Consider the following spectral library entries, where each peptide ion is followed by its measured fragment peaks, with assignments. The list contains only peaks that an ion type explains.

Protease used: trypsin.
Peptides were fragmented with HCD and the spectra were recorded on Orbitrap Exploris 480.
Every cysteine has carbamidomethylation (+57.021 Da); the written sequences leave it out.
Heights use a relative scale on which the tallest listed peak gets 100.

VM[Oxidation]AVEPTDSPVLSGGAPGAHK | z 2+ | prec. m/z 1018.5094
1789.915 (rel. 7) y(19);
1718.879 (rel. 6) y(18);
1619.803 (rel. 28) y(17);
1602.775 (rel. 4) y(17)-NH3;
1601.799 (rel. 9) y(17)-H2O;
1490.760 (rel. 100) y(16);
1473.727 (rel. 5) y(16)-NH3;
1472.747 (rel. 6) y(16)-H2O;
1393.694 (rel. 4) y(15);
1292.673 (rel. 7) y(14);
1177.635 (rel. 21) y(13);
1090.599 (rel. 24) y(12);
1009.506 (rel. 11) precursor-H2O++;
986.509 (rel. 36) precursor-CH4SO++;
975.536 (rel. 5) y(11)-H2O;
946.416 (rel. 5) b(9);
895.466 (rel. 11) y(19)++;
894.477 (rel. 11) y(10);
859.934 (rel. 4) y(18)++;
810.399 (rel. 6) y(17)++;
801.398 (rel. 7) y(17)-H2O++;
781.394 (rel. 16) y(9);
745.883 (rel. 23) y(16)++;
694.365 (rel. 10) y(8);
546.259 (rel. 26) b(5);
518.262 (rel. 6) a(5);
509.283 (rel. 27) y(5);
482.263 (rel. 6) b(5)-CH4SO;
447.190 (rel. 16) internal M[Oxidation]AVE;
417.216 (rel. 31) b(4);
389.220 (rel. 20) a(4);
318.148 (rel. 52) b(3);
284.172 (rel. 5) y(2);
247.111 (rel. 33) b(2)
ID confidence: firm, 99%

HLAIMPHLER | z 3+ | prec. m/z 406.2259
782.391 (rel. 13) y(6);
651.357 (rel. 60) y(5);
566.312 (rel. 14) b(5);
554.307 (rel. 20) y(4);
435.271 (rel. 24) b(4);
417.246 (rel. 30) y(3);
391.703 (rel. 8) y(6)++;
326.183 (rel. 33) y(5)++;
322.187 (rel. 13) b(3);
277.656 (rel. 19) y(4)++;
251.150 (rel. 30) b(2);
223.155 (rel. 30) a(2);
175.119 (rel. 21) y(1);
110.071 (rel. 100) immonium H;
104.053 (rel. 38) immonium M
ID confidence: firm, 99%